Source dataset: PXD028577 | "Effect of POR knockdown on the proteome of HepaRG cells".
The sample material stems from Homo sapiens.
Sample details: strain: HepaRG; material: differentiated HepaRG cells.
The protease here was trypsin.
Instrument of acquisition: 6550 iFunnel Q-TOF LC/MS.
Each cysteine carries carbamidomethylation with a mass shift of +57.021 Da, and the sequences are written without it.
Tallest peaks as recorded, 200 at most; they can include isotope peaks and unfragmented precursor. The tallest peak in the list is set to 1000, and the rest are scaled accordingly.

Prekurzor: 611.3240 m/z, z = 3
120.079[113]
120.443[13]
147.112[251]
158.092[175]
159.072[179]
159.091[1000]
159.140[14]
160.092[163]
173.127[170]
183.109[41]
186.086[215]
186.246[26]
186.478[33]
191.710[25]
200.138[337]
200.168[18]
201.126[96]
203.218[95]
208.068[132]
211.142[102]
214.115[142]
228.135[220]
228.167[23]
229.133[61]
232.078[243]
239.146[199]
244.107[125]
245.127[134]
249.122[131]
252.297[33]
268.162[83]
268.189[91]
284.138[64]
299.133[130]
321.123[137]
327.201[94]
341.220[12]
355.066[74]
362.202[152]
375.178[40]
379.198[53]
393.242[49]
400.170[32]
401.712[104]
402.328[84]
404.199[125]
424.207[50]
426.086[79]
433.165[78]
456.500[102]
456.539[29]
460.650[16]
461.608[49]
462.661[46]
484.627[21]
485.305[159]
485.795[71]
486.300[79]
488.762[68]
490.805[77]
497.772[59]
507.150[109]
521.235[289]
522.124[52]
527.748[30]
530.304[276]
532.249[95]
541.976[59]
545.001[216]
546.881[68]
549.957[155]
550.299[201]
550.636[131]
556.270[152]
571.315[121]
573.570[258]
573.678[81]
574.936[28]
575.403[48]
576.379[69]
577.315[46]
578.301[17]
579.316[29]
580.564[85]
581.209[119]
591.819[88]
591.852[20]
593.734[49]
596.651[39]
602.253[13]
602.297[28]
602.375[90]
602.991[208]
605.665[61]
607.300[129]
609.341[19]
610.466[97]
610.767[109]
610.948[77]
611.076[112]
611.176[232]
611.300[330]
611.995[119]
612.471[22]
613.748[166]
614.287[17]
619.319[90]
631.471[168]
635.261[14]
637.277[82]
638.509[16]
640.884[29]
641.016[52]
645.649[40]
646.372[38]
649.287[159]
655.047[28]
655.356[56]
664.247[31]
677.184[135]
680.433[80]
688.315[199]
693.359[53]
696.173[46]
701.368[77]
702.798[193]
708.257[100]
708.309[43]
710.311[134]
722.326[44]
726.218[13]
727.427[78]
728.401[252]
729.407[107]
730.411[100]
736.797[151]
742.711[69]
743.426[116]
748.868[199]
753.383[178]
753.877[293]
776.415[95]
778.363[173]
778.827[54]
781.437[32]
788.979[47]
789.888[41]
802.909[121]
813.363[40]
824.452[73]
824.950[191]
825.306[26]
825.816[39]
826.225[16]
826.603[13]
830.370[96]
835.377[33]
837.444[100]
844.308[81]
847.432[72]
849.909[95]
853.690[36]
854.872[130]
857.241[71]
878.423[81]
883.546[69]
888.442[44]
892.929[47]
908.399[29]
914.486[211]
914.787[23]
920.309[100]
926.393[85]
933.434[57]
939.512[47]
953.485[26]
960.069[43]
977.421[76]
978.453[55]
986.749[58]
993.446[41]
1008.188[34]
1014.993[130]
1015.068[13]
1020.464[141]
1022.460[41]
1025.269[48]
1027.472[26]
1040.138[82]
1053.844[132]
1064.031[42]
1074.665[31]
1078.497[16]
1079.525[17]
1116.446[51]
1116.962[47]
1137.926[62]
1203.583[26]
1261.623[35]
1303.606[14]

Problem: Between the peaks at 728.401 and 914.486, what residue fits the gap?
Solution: The step is 186.085; tryptophan (W) has residue mass 186.079 and matches it.

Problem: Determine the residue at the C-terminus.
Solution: K = lysine.

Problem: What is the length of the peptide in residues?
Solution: 15 residues.

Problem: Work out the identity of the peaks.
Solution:
imm. F: 120.079
y1: 147.112
imm. W: 159.091
imm. W M+1: 160.092
a2: 200.138
b2: 228.135
b3: 327.201
y4: 485.305
int(PFFE): 521.235
b5: 571.315
b6-NH3: 701.368
y6: 728.401
y6 M+1: 729.407
y6 M+2: 730.411
y12^2+: 753.383
y13^2+: 802.909
b7: 847.432
y7: 914.486
y10: 1261.623

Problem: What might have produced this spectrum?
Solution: NLVPFFEAWGWPIQK 99%